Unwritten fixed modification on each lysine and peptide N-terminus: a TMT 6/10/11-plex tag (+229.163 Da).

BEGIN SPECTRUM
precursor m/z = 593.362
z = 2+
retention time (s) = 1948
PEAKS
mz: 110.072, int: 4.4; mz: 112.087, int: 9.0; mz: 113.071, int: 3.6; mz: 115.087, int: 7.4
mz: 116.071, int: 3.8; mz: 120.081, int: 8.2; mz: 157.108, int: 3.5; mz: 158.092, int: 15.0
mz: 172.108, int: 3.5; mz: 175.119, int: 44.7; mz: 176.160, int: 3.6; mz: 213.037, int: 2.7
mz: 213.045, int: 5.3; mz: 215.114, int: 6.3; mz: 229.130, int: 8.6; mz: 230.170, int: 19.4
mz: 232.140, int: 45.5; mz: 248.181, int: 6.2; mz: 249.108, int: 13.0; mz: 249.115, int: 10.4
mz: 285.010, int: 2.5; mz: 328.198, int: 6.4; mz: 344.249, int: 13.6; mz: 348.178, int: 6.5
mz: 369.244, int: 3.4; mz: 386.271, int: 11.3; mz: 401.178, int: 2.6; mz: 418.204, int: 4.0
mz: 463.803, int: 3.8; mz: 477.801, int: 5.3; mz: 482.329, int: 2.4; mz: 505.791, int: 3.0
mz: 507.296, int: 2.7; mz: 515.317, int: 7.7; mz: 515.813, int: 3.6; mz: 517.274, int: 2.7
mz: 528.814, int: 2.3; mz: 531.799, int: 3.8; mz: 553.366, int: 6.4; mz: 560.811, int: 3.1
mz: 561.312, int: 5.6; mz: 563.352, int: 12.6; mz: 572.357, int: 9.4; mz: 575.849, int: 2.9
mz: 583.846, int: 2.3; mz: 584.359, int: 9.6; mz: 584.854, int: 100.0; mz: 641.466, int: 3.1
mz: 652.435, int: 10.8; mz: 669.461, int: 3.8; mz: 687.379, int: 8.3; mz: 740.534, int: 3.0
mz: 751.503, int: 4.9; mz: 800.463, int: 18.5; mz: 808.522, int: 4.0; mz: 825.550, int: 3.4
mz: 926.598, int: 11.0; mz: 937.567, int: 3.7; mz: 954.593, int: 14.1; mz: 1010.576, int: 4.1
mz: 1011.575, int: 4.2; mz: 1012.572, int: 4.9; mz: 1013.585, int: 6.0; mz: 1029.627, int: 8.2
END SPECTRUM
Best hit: RIAVVGEGR
Confidence: confident
Chemical formula: C48[13C]4H93N16[15N]O14 | Protein's organism: Equus caballus | Measured neutral mass: 1184.709 Da
Identified fragments: 112.087 is imm. R-17, 157.108 is y1-18, 158.092 is y1-17, 175.119 is y1, 215.114 is y2-17, 230.170 is tag ion, 232.140 is y2, 386.271 is b1, 401.178 is y4-17, 418.204 is y4, 477.801 is b7(2+), 482.329 is b2-17, 517.274 is y5, 553.366 is b3-17, 584.359 is prec-18(2+), 584.854 is prec-17(2+), 641.466 is a4, 652.435 is b4-17, 669.461 is b4, 687.379 is y7, 751.503 is b5-17, 800.463 is y8, 808.522 is b6-17, 825.550 is b6, 926.598 is a7, 937.567 is b7-17, 954.593 is b7

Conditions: The sample under study is from Equus caballus. Snap-frozen gluteal muscle in RIPA buffer; FASP trypsin digest; C18 desalting; TMT10 labelling, pooled; OFFGEL fractionation into 12 fractions; EASY-nLC 1200 C18 nano-LC; Q Exactive HF-X, top 20 HCD. Experimental condition: strain: Warmblood; material: gluteus medius muscle; mixed groups: myofibrillar myopathy and control horses in one TMT10 set; extract: RIPA buffer protein extract, tryptic peptides. Peptides were produced with trypsin as the protease.